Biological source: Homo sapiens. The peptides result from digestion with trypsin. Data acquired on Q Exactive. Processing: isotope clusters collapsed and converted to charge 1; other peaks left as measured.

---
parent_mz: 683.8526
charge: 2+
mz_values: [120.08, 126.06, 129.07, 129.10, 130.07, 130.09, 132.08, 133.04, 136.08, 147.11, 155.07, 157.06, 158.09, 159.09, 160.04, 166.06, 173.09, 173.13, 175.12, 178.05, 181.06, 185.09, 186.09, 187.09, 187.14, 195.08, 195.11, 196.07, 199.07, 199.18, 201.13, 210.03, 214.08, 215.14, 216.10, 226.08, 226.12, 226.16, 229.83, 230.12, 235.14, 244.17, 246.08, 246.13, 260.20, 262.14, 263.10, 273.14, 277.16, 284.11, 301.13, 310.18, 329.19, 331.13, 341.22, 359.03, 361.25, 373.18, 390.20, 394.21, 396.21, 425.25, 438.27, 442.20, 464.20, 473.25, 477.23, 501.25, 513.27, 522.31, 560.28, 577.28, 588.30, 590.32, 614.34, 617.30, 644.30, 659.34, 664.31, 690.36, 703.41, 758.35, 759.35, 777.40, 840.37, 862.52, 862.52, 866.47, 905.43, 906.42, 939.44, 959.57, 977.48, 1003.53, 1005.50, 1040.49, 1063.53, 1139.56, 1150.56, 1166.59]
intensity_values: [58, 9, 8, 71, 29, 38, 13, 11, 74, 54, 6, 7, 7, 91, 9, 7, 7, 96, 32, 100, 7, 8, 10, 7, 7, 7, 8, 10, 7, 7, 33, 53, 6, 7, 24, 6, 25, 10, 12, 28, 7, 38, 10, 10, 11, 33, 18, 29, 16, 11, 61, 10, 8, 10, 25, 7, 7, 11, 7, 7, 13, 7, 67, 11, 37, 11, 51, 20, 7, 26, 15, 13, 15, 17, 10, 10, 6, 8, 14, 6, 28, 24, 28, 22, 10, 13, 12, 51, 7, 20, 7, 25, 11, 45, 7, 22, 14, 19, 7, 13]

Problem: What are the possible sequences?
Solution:
1) TVYHYLISQDK, probability 99%

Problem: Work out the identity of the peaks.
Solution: 129.10 y(1)-H2O; 130.09 y(1)-NH3; 136.08 Imm-Y; 147.11 y(1); 173.13 a(2); 201.13 b(2); 262.14 y(2); 329.19 int(ISQ); 331.13 int(SQD); 373.18 y(3)-NH3; 390.20 y(3); 464.20 int(YHY); 473.25 a(4); 477.23 y(4); 501.25 b(4); 577.28 int(YHYL); 590.32 y(5); 664.31 b(5); 703.41 y(6); 777.40 b(6); 866.47 y(7); 1003.53 y(8); 1166.59 y(9)